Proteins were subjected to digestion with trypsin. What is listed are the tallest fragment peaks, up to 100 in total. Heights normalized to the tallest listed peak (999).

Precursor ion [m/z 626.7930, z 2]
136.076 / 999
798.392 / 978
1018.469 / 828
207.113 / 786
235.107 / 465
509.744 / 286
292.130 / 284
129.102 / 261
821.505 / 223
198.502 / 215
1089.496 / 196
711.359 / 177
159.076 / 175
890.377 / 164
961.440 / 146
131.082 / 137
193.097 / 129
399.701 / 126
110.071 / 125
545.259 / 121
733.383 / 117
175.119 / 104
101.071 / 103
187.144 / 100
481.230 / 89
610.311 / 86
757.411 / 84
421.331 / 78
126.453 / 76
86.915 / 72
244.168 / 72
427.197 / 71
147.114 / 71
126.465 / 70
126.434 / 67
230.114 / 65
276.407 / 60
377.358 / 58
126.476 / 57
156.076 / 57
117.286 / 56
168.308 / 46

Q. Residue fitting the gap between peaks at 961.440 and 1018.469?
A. The residue matching the gap of 57.029 is glycine (G), residue mass 57.021.

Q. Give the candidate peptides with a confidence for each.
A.
  YAGYSTC[Carbamidomethyl]FRK - high, 99%

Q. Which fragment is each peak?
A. 147.114 (y1), 610.311 (y4), 711.359 (y5), 798.392 (y6), 399.701 (y6(2+)), 961.440 (y7), 481.230 (y7(2+)), 1018.469 (y8), 509.744 (y8(2+)), 1089.496 (y9), 545.259 (y9(2+)), 235.107 (b2), 292.130 (b3), 129.102 (y1-H2O), 207.113 (a2), 136.076 (imm. Y)

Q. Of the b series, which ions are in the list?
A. b2 and b3.